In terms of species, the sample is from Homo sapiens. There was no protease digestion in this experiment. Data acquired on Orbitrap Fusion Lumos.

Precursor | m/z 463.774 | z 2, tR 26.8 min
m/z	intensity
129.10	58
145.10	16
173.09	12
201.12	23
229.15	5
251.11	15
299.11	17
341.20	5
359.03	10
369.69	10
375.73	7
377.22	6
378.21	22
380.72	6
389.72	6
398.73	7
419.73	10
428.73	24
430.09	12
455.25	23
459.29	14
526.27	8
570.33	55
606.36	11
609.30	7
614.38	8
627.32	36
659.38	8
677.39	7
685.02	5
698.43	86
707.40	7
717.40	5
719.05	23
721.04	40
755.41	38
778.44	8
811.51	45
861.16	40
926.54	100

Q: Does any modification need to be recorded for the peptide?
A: Negative.

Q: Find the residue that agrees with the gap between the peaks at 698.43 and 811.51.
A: Taking the difference yields 113.08, in agreement with leucine or isoleucine (L/I), residue mass 113.08.

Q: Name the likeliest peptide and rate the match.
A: DLKGRQPL
Est. probability: 98%

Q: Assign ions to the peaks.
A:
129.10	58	?
145.10	16	?
173.09	12	?
201.12	23	a2
229.15	5	y2
251.11	15	?
299.11	17	?
341.20	5	y6-NH3++
359.03	10	?
369.69	10	?
375.73	7	?
377.22	6	?
378.21	22	?
380.72	6	?
389.72	6	?
398.73	7	?
419.73	10	?
428.73	24	?
430.09	12	?
455.25	23	?
459.29	14	?
526.27	8	?
570.33	55	b5
606.36	11	?
609.30	7	?
614.38	8	?
627.32	36	?
659.38	8	?
677.39	7	?
685.02	5	?
698.43	86	y6
707.40	7	?
717.40	5	?
719.05	23	?
721.04	40	?
755.41	38	?
778.44	8	?
811.51	45	y7
861.16	40	?
926.54	100	precursor
Probable second peptide in the scan: ATKTKFTM/2 at m/z 464.25, with b2 173.09, y2 251.11, y4 526.27, y5 627.32, b6 677.39, y6 755.41, b7 778.44